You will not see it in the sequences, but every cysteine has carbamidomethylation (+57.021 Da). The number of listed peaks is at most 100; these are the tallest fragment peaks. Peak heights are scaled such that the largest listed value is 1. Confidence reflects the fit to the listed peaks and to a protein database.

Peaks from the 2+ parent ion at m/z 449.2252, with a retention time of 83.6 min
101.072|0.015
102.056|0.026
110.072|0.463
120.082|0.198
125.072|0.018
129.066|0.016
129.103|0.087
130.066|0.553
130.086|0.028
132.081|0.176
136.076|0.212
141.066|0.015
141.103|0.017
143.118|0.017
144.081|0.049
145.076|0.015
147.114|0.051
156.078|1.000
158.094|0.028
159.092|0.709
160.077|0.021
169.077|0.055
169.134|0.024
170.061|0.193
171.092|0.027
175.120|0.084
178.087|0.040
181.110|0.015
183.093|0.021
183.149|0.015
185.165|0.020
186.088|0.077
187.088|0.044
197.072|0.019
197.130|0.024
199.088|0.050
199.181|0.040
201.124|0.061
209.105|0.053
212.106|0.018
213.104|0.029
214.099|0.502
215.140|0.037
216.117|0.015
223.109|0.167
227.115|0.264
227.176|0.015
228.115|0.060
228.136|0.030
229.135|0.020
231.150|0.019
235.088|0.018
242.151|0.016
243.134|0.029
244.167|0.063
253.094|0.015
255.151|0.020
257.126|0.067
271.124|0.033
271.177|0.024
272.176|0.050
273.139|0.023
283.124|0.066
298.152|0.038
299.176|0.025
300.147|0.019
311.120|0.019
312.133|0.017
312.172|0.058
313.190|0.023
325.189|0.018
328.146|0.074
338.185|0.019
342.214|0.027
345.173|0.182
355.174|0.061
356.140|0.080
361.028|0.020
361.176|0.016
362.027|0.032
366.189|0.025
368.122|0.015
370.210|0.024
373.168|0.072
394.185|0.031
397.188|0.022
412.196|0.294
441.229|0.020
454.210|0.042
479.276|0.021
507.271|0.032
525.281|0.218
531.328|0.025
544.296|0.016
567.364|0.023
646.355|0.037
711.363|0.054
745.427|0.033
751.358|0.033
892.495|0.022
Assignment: WWIGGAAH
Confidence: 0.99
Alternatives: none
Chemical formula: C44H56N12O9; Precursor mass error: +7.3 ppm; Matched intensity: 45%; Bonds covered: 7 of 7; Measured neutral mass: 896.436 Da; Peptide ends: one end was not made by the enzyme
Fragment matches:
m/z 101.072: internal-GA-CO
m/z 110.072: immonium H
m/z 129.066: internal-GA
m/z 156.078: y1
m/z 159.092: immonium W
m/z 186.088: internal-GGA
m/z 209.105: y2-H2O
m/z 227.115: y2
m/z 228.136: internal-IGG
m/z 257.126: internal-GGAA
m/z 298.152: y3
m/z 345.173: a2
m/z 355.174: y4
m/z 373.168: b2
m/z 412.196: y5
m/z 525.281: y6
m/z 711.363: y7

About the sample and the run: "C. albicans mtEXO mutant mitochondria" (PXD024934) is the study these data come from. Species: Candida albicans. The sample: material: isolated mitochondria; extract: FASP trypsin digest. Protein cleavage by trypsin. Fragmentation by HCD; spectra measured on LTQ Orbitrap Elite.